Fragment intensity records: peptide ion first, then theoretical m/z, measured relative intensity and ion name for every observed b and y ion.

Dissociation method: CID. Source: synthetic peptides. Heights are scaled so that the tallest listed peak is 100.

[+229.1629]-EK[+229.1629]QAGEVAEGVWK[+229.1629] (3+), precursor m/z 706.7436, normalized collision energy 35
mz[1200.699]=2 [b7]
mz[1017.593]=9 [y7]
mz[972.588]=11 [b5]
mz[918.525]=26 [y6]
mz[915.566]=4 [b4]
mz[880.509]=6 [y12²⁺]
mz[871.978]=17 [b12²⁺]
mz[847.488]=22 [y5]
mz[844.529]=7 [b3]
mz[778.938]=57 [b11²⁺]
mz[729.404]=100 [b10²⁺]
mz[718.445]=48 [y4]
mz[701.880]=9 [y11²⁺]
mz[661.423]=22 [y3]
mz[637.851]=11 [y10²⁺]
mz[636.372]=80 [b8²⁺]
mz[602.332]=17 [y9²⁺]
mz[600.853]=91 [b7²⁺]
mz[562.355]=89 [y2]
mz[551.319]=78 [b6²⁺]
mz[486.798]=7 [b5²⁺]
mz[458.287]=6 [b4²⁺]
mz[422.768]=7 [b3²⁺]
mz[376.276]=31 [y1]
mz[359.213]=6 [b1]
mz[358.739]=4 [b2²⁺]
mz[331.215]=4 [y3²⁺]

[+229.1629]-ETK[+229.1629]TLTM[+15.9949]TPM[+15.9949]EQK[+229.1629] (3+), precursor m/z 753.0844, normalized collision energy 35
mz[1380.781]=12 [b8]
mz[1279.733]=4 [b7]
mz[1226.596]=4 [y8]
mz[1132.698]=8 [b6]
mz[1125.548]=4 [y7]
mz[1031.650]=8 [b5]
mz[978.513]=13 [y6]
mz[950.020]=10 [y12²⁺]
mz[941.489]=12 [b12²⁺]
mz[918.566]=12 [b4]
mz[899.496]=4 [y11²⁺]
mz[877.465]=67 [y5]
mz[817.518]=2 [b3]
mz[812.938]=4 [b10²⁺]
mz[780.412]=13 [y4]
mz[739.420]=2 [b9²⁺]
mz[720.867]=13 [y10²⁺]
mz[690.894]=100 [b8²⁺]
mz[670.344]=4 [y9²⁺]
mz[640.370]=38 [b7²⁺]
mz[633.377]=19 [y3]
mz[613.802]=2 [y8²⁺]
mz[566.853]=38 [b6²⁺]
mz[516.329]=29 [b5²⁺]
mz[504.334]=23 [y2]
mz[489.760]=8 [y6²⁺]
mz[460.260]=4 [b2]
mz[459.787]=12 [b4²⁺]
mz[439.236]=33 [y5²⁺]
mz[409.263]=4 [b3²⁺]
mz[376.276]=13 [y1]
mz[359.213]=6 [b1]

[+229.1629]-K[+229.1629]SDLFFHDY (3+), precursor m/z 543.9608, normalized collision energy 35
mz[1196.708]=3 [b6]
mz[841.388]=6 [y6]
mz[724.901]=9 [b8²⁺]
mz[667.387]=42 [b7²⁺]
mz[598.858]=100 [b6²⁺]
mz[525.323]=42 [b5²⁺]
mz[522.227]=9 [y8²⁺]
mz[451.789]=9 [b4²⁺]
mz[434.167]=12 [y3]
mz[395.247]=39 [b3²⁺]
mz[297.108]=15 [y2]

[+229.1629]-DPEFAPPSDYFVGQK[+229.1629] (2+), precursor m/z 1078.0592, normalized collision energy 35
mz[1810.921]=19 [y14]
mz[1779.843]=4 [b14]
mz[1713.869]=1 [y13]
mz[1651.784]=2 [b13]
mz[1594.763]=8 [b12]
mz[1584.826]=8 [y12]
mz[1495.694]=5 [b11]
mz[1437.758]=15 [y11]
mz[1366.720]=100 [y10]
mz[1348.626]=7 [b10]
mz[1269.668]=8 [y9]
mz[1185.562]=17 [b9]
mz[1172.615]=5 [y8]
mz[1085.583]=2 [y7]
mz[1070.536]=1 [b8]
mz[970.556]=37 [y6]
mz[905.964]=7 [y14²⁺]
mz[886.451]=5 [b6]
mz[857.438]=1 [y13²⁺]
mz[807.493]=6 [y5]
mz[792.917]=1 [y12²⁺]
mz[789.398]=86 [b5]
mz[719.382]=15 [y11²⁺]
mz[718.361]=42 [b4]
mz[683.864]=14 [y10²⁺]
mz[660.424]=7 [y4]
mz[635.337]=1 [y9²⁺]
mz[571.292]=18 [b3]
mz[561.356]=17 [y3]
mz[543.295]=4 [y7²⁺]
mz[504.334]=3 [y2]
mz[442.250]=2 [b2]
mz[376.276]=11 [y1]
mz[345.197]=20 [b1]

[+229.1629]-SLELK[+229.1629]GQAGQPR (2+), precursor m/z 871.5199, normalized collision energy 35
mz[1567.921]=17 [b11]
mz[1470.868]=41 [b10]
mz[1425.838]=18 [y11]
mz[1342.809]=14 [b9]
mz[1312.753]=25 [y10]
mz[1285.788]=18 [b8]
mz[1214.751]=21 [b7]
mz[1183.711]=48 [y9]
mz[1086.692]=14 [b6]
mz[1070.627]=38 [y8]
mz[1029.671]=47 [b5]
mz[784.464]=38 [b11²⁺]
mz[735.938]=100 [b10²⁺]
mz[713.369]=100 [y7]
mz[672.413]=24 [b4]
mz[671.908]=16 [b9²⁺]
mz[656.880]=7 [y10²⁺]
mz[656.347]=16 [y6]
mz[643.398]=19 [b8²⁺]
mz[607.879]=17 [b7²⁺]
mz[592.359]=79 [y9²⁺]
mz[559.329]=57 [b3]
mz[543.850]=5 [b6²⁺]
mz[535.817]=8 [y8²⁺]
mz[528.289]=18 [y5]
mz[457.252]=17 [y4]
mz[430.286]=14 [b2]
mz[400.230]=4 [y3]
mz[317.202]=16 [b1]
mz[272.172]=11 [y2]

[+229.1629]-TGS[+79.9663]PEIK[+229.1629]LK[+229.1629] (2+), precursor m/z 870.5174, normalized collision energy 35
mz[1364.759]=5 [b8]
mz[1251.675]=5 [b7]
mz[1185.797]=100 [y6]
mz[959.702]=10 [y4]
mz[894.417]=7 [b6]
mz[846.618]=16 [y3]
mz[781.333]=7 [b5]
mz[705.412]=1 [y8²⁺]
mz[682.883]=32 [b8²⁺]
mz[676.901]=1 [y7²⁺]
mz[626.341]=2 [b7²⁺]
mz[593.402]=11 [y6²⁺]
mz[555.238]=3 [b3]
mz[544.876]=1 [y5²⁺]
mz[489.360]=7 [y2]
mz[480.355]=2 [y4²⁺]
mz[388.239]=6 [b2]
mz[376.276]=9 [y1]
mz[331.218]=4 [b1]

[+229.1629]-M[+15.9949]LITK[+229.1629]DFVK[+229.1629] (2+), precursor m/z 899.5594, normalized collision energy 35
mz[1422.843]=21 [b8]
mz[1421.913]=11 [y8]
mz[1323.775]=3 [b7]
mz[1308.829]=11 [y7]
mz[1195.745]=19 [y6]
mz[1176.706]=50 [b6]
mz[1094.697]=9 [y5]
mz[1061.679]=5 [b5]
mz[737.440]=10 [y4]
mz[711.925]=16 [b8²⁺]
mz[711.460]=10 [y8²⁺]
mz[704.421]=3 [b4]
mz[662.391]=2 [b7²⁺]
mz[654.918]=3 [y7²⁺]
mz[622.413]=100 [y3]
mz[603.374]=7 [b3]
mz[598.376]=5 [y6²⁺]
mz[588.857]=7 [b6²⁺]
mz[547.852]=7 [y5²⁺]
mz[490.290]=4 [b2]
mz[475.344]=6 [y2]
mz[377.206]=6 [b1]
mz[376.276]=22 [y1]

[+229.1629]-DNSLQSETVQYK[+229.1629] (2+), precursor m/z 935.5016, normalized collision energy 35
mz[1525.806]=33 [y11]
mz[1494.727]=28 [b11]
mz[1411.763]=22 [y10]
mz[1331.664]=62 [b10]
mz[1324.731]=24 [y9]
mz[1211.647]=47 [y8]
mz[1203.605]=47 [b9]
mz[1104.537]=39 [b8]
mz[1083.588]=100 [y7]
mz[1003.489]=65 [b7]
mz[996.556]=30 [y6]
mz[874.447]=31 [b6]
mz[867.514]=82 [y5]
mz[787.415]=96 [b5]
mz[766.466]=40 [y4]
mz[667.398]=84 [y3]
mz[659.356]=47 [b4]
mz[546.272]=42 [b3]
mz[539.339]=72 [y2]
mz[459.240]=23 [b2]
mz[376.276]=54 [y1]
mz[345.197]=29 [b1]

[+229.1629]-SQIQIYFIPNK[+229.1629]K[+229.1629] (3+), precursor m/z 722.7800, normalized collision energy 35
mz[1367.845]=4 [y7]
mz[1222.703]=19 [b8]
mz[1204.782]=6 [y6]
mz[1109.619]=27 [b7]
mz[1057.713]=9 [y5]
mz[962.551]=24 [b6]
mz[944.629]=100 [y4]
mz[925.569]=4 [y11²⁺]
mz[896.032]=6 [b11²⁺]
mz[861.540]=7 [y10²⁺]
mz[847.577]=4 [y3]
mz[804.997]=10 [y9²⁺]
mz[799.488]=35 [b5]
mz[740.968]=7 [y8²⁺]
mz[733.534]=3 [y2]
mz[686.403]=28 [b4]
mz[684.426]=16 [y7²⁺]
mz[602.895]=10 [y6²⁺]
mz[558.345]=11 [b3]
mz[529.360]=20 [y5²⁺]
mz[472.818]=73 [y4²⁺]
mz[445.261]=10 [b2]
mz[424.292]=2 [y3²⁺]
mz[376.276]=6 [y1]
mz[367.270]=2 [y2²⁺]
mz[317.202]=3 [b1]

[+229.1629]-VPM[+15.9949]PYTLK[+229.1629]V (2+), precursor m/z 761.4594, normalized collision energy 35
mz[1193.680]=100 [y8]
mz[1096.627]=2 [y7]
mz[1047.575]=3 [b7]
mz[949.592]=43 [y6]
mz[934.491]=2 [b6]
mz[852.539]=2 [y5]
mz[833.443]=2 [b5]
mz[702.920]=23 [b8²⁺]
mz[689.476]=9 [y4]
mz[597.344]=42 [y8²⁺]
mz[588.428]=7 [y3]
mz[573.327]=5 [b3]
mz[548.817]=1 [y7²⁺]
mz[475.344]=12 [y2]
mz[426.291]=1 [b2]
mz[329.239]=88 [b1]

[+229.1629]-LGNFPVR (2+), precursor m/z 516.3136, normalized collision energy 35
mz[857.508]=58 [b6]
mz[758.440]=9 [b5]
mz[689.373]=44 [y6]
mz[661.387]=100 [b4]
mz[632.352]=6 [y5]
mz[518.309]=3 [y4]
mz[400.276]=10 [b2]
mz[371.240]=11 [y3]
mz[343.254]=18 [b1]
mz[316.679]=2 [y5²⁺]
mz[274.187]=1 [y2]
mz[175.119]=31 [y1]